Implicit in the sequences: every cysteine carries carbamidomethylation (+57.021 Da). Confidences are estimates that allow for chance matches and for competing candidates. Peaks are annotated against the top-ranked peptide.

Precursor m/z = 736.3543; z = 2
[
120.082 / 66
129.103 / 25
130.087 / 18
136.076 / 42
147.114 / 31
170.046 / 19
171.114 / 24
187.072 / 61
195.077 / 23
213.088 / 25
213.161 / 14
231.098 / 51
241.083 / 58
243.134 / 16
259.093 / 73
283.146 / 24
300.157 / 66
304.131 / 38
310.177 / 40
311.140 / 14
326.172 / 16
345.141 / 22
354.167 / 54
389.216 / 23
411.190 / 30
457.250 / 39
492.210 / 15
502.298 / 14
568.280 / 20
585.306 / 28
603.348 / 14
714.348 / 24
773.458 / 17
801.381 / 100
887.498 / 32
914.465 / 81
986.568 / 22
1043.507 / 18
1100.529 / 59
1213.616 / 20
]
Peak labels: y1+ +K = 147.114; y2+ +Y = 310.177; y3+ +F = 457.250; y4+ +Q = 585.306; y5+ +E = 714.348; y6+ +S = 801.381; y7+ +L = 914.465; y8+ +E = 1043.507; y9+ +G = 1100.529; y10+ +L = 1213.616; b2+ +EE = 259.093; y1-H2O+ = 129.103; y1-NH3+ = 130.087; y4-NH3+ = 568.280; b2-H2O+ = 241.083; b3-H2O+ = 354.167; b4-H2O+ = 411.190; a2+ = 231.098; int. LG = 171.114; int. GE = 187.072; int. EL = 243.134; int. FY-CO = 283.146; int. ELG = 300.157; int. FY = 311.140; int. SEQ = 345.141; int. SEQF = 492.210; imm(F) = 120.082; imm(Y) = 136.076
Match: EELGELSEQFYK, firm
Formula: C66H98N14O24
Theoretical neutral mass: 1470.6878 Da
Precursor error: +4.2 ppm
Backbone bonds with an ion: 10 of 11
Taxon: Homo sapiens
Residues whose order the peaks leave open: none

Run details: The sample under study is from Homo sapiens. Protease: trypsin. Precursors were fragmented using HCD.